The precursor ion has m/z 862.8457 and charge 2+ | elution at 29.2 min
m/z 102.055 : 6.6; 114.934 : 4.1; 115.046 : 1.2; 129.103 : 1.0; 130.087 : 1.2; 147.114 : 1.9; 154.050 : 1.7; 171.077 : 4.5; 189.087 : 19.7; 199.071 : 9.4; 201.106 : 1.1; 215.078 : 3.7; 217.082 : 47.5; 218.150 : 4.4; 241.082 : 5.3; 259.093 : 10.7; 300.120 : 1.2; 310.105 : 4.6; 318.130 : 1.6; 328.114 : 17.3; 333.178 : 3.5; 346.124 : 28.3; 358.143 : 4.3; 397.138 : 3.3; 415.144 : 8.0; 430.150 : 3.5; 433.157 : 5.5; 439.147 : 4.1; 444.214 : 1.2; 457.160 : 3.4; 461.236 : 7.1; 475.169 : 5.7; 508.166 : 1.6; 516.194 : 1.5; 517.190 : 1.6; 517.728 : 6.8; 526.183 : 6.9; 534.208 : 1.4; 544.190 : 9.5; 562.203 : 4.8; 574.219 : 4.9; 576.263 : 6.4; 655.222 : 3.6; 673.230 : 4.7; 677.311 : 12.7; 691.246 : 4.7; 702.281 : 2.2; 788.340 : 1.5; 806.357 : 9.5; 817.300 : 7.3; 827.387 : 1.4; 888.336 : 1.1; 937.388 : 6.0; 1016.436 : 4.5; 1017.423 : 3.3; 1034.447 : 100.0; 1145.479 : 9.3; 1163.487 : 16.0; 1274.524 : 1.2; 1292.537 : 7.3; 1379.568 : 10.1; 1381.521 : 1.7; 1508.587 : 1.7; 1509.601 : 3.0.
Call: SEESEEPMETDQN[Deamidated]AK (confident)
PTMs: deamidation on N13
Molecular formula: C67H105N17O34S
Calculated mass: 1723.6731 Da
Precursor error: +2.2 ppm
Bond coverage: 13 of 14
Species: Mus musculus
Ion assignments: 1034.447 [y9], 217.082 [b2], 346.124 [b3], 189.087 [a2], 328.114 [b3-18], 1163.487 [y10], 677.311 [y6], 259.093 [internal EE], 1379.568 [y12], 544.190 [b5-18], 806.357 [y7], 199.071 [b2-18], 1145.479 [y10-18], 415.144 [b4-18], 1292.537 [y11], 461.236 [y4], 517.728 [y9^2], 102.055 [immonium E], 576.263 [y5], 937.388 [y8], 475.169 [internal EESE], 433.157 [b4], 241.082 [internal EE-18], 574.219 [internal PMETD], 562.203 [b5], 673.230 [b6-18], 691.246 [b6], 1016.436 [y9-18], 218.150 [y2], 358.143 [internal EPM], 333.178 [y3], 1017.423 [y9-17], 1509.601 [y13 iso1], 702.281 [internal PMETDQ], 147.114 [y1], 1508.587 [y13], 318.130 [a3], 788.340 [y7-18], 534.208 [a5], 130.087 [y1-17], 444.214 [y4-17], 1274.524 [y11-18], 129.103 [y1-18]

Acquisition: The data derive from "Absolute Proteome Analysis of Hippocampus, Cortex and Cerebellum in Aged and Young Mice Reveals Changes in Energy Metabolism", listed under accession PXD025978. The sample was taken from Mus musculus. The proteins were cleaved with trypsin. The spectra come from Q Exactive HF, and fragmentation was by HCD.